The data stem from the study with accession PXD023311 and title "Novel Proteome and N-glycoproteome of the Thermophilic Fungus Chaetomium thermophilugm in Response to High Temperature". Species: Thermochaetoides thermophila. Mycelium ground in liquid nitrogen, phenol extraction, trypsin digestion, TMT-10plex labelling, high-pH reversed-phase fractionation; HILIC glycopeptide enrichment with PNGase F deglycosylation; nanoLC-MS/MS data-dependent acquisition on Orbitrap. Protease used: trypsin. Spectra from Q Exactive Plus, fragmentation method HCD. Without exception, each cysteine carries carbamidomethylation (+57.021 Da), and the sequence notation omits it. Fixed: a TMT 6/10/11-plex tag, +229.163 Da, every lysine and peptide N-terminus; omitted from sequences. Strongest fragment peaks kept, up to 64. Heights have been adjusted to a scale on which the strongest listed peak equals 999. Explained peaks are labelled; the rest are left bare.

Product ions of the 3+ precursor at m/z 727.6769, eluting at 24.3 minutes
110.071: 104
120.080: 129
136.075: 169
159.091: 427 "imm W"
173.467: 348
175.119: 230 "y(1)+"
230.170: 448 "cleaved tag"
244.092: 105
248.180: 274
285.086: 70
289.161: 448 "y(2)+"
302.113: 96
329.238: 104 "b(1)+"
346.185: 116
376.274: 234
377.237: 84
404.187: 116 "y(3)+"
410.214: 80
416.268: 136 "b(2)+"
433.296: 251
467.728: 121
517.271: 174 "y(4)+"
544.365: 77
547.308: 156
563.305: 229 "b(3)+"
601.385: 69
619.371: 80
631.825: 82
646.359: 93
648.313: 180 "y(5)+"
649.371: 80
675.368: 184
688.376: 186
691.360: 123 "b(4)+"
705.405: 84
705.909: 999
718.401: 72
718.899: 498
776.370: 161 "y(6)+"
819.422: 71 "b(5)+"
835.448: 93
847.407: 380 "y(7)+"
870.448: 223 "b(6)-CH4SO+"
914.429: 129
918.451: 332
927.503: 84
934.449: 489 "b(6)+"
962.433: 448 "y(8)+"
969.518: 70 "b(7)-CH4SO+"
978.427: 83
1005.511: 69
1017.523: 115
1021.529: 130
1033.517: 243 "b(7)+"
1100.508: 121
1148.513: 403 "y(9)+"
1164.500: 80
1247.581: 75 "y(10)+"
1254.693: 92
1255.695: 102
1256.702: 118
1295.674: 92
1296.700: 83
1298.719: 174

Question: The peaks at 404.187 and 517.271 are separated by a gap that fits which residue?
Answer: The distance between the peaks is 113.084, which fits the residue mass of leucine or isoleucine (L/I), 113.084.

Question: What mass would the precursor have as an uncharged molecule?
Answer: Evaluating 3 × (m/z − 1.00728) gives 2180.009 Da.

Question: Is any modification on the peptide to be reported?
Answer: Yes, as follows: oxidation on M3.

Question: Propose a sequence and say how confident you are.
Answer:
- VSM[Oxidation]QQDVWDAQMLDNR	confident

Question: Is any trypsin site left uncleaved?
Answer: Missed sites: 0.

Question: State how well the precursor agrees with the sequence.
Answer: Theoretical m/z 727.6804; mass error -4.8 ppm.

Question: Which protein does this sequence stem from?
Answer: asparagine--tRNA ligase (CTHT_0069950, G0SHG6, Chaetomium thermophilum), residues 254 to 269.